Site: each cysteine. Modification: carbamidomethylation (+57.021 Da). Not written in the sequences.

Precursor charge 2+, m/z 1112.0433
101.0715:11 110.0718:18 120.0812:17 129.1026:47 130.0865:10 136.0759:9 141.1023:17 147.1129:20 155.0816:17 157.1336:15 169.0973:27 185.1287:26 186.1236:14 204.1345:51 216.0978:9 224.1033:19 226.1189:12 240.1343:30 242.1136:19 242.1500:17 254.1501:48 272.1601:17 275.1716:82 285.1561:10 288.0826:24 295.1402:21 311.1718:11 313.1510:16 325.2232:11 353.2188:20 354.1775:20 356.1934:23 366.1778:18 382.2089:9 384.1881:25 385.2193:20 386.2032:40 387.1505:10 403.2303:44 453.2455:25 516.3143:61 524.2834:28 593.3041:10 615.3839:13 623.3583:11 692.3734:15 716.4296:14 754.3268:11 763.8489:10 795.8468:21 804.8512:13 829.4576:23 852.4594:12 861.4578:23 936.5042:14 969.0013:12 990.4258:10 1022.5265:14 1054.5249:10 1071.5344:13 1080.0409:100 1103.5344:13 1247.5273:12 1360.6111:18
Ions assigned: y1 +K (147.11) | y2 +G (204.13) | y3 +A (275.17) | y4 +Q (403.23) | y5 +L (516.31) | y6 +V (615.38) | y7 +T (716.43) | y15^2 (861.46) | y19^2 (1054.52) | b3 +DGD (288.08) | b4 +V (387.15) | b9 (990.43) | b11 +EQ (1247.53) | b12 +L (1360.61) | b13^2 +M[Oxidation] (754.33) | b14^2 +T (804.85) | y1-H2O (129.10) | y1-NH3 (130.09) | y2-H2O (186.12) | y4-H2O (385.22) | y4-NH3 (386.20) | y15-CH4SO^2 (829.46) | y19-CH4SO^2 (1022.53) | b14-H2O^2 (795.85) | parent-CH4SO^2 (1080.04) | parent-NH3^2 (1103.53) | Imm-Q (101.07) | Imm-F (120.08)
ID: DGDVDQGFREQLM[Oxidation]TVLQAGK
Match probability: 99%
Elemental formula: C93H151N27O34S
Matched intensity: 54%
Cleavages seen: 14 of 19
Protein: Myb-binding protein 1A (MYBBP1A, Q9BQG0)
Position in protein: 749-768
Residues whose order the peaks leave open: G2-D3, Q6-R9, E10-Q11

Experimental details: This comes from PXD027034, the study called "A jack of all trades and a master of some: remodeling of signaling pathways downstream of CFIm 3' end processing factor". Origin (species): Homo sapiens. Sample conditions: material: cultured cells (cell line). The mass spectrometer used for acquisition was Q Exactive HF.